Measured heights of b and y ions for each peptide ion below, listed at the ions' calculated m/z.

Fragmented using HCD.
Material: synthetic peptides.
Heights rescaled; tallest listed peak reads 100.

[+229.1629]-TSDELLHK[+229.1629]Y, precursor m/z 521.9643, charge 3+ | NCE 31
182.081  1 (y(1))
331.218  2 (b(1))
338.703  63 (y(3)^2)
395.245  12 (y(4)^2)
451.787  6 (y(5)^2)
513.277  22 (b(7)^2)
516.308  25 (y(6)^2)
533.277  35 (b(3))
539.339  85 (y(2))
617.337  1 (y(8)^2)
662.319  81 (b(4))
676.398  78 (y(3))
775.404  100 (b(5))
789.482  15 (y(4))
888.488  77 (b(6))
902.566  1 (y(5))

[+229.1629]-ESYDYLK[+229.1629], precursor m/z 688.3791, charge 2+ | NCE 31
359.213  32 (b(1))
376.276  34 (y(1))
446.245  15 (b(2))
489.360  15 (y(2))
609.308  12 (b(3))
652.423  84 (y(3))
724.335  100 (b(4))
767.450  14 (y(4))
887.398  23 (b(5))
930.513  11 (y(5))
1000.482  21 (b(6))
1017.545  38 (y(6))

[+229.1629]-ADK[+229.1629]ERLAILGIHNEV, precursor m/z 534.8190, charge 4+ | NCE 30
353.550  4 (b(5)^3)
361.172  9 (y(3))
416.234  4 (b(2))
498.231  9 (y(4))
509.320  26 (b(10)^3)
547.015  100 (b(11)^3)
592.701  52 (b(12)^3)
630.716  13 (b(13)^3)
763.477  30 (b(10)^2)
820.019  39 (b(11)^2)

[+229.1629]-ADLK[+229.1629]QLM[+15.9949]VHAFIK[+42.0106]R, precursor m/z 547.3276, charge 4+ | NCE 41
175.119  23 (y(1))
301.207  3 (b(1))
345.224  8 (y(2))
407.240  21 (y(6)^2)
416.234  26 (b(2))
443.792  63 (b(4)^2)
456.774  2 (y(7)^2)
458.309  17 (y(3))
504.299  5 (b(9)^3)
507.821  90 (b(5)^2)
527.978  3 (b(10)^3)
564.363  76 (b(6)^2)
605.377  58 (y(4))
629.368  2 (y(13)^3)
637.881  35 (b(7)^2)
676.414  100 (y(5))
687.415  9 (b(8)^2)
813.473  27 (y(6))
912.541  9 (y(7))

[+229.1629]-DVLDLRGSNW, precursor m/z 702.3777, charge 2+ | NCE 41
205.097  6 (y(1))
319.140  6 (y(2))
345.197  78 (b(1))
444.266  40 (b(2))
463.194  1 (y(4))
471.285  6 (b(6)^2)
499.795  2 (b(7)^2)
530.283  7 (y(9)^2)
543.311  2 (b(8)^2)
557.350  24 (b(3))
600.333  1 (b(9)^2)
619.295  3 (y(5))
672.377  100 (b(4))
732.379  62 (y(6))
785.461  10 (b(5))
847.406  3 (y(7))
960.490  3 (y(8))
1059.558  14 (y(9))

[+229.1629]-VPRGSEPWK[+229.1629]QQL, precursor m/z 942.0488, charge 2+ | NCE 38
329.239  100 (b(1))
426.291  2 (b(2))
476.774  3 (b(7)^2)
582.393  16 (b(3))
726.446  12 (b(5))
745.477  26 (y(4))
748.443  67 (b(9)^2)
777.933  38 (y(11)^2)
812.472  61 (b(10)^2)
855.489  71 (b(6))
876.501  38 (b(11)^2)
931.556  6 (y(5))
952.541  3 (b(7))
1028.609  51 (y(6))
1138.621  10 (b(8))
1157.652  3 (y(7))
1244.684  4 (y(8))
1301.705  11 (y(9))
1554.859  20 (y(11))

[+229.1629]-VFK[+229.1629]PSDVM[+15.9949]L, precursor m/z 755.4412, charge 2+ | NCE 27
279.137  5 (y(2))
329.239  16 (b(1))
378.206  3 (y(3))
476.307  5 (b(2))
509.328  3 (b(5)^2)
566.842  100 (b(6)^2)
616.376  31 (b(7)^2)
677.317  10 (y(6))
689.894  39 (b(8)^2)
833.565  11 (b(3))
1034.575  2 (y(7))
1132.677  3 (b(6))
1181.644  7 (y(8))
1231.745  3 (b(7))

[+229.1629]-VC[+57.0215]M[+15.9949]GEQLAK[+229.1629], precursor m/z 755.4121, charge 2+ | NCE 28
329.239  100 (b(1))
376.276  94 (y(1))
447.313  60 (y(2))
489.269  28 (b(2))
560.397  38 (y(3))
591.296  12 (y(8)^2)
636.305  25 (b(3))
688.456  48 (y(4))
822.369  40 (b(5))
874.520  30 (y(6))
950.427  23 (b(6))
1021.555  10 (y(7))
1063.511  18 (b(7))
1134.548  26 (b(8))
1181.586  29 (y(8))

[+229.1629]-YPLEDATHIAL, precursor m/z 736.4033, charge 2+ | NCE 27
316.223  1 (y(3))
393.234  5 (b(1))
453.282  5 (y(4))
554.330  1 (y(5))
578.795  100 (b(8)^2)
625.367  2 (y(6))
635.337  86 (b(9)^2)
670.856  68 (b(10)^2)
732.413  2 (b(4))
847.440  5 (b(5))
918.477  3 (b(6))
1019.525  15 (b(7))
1079.573  2 (y(10))
1156.584  2 (b(8))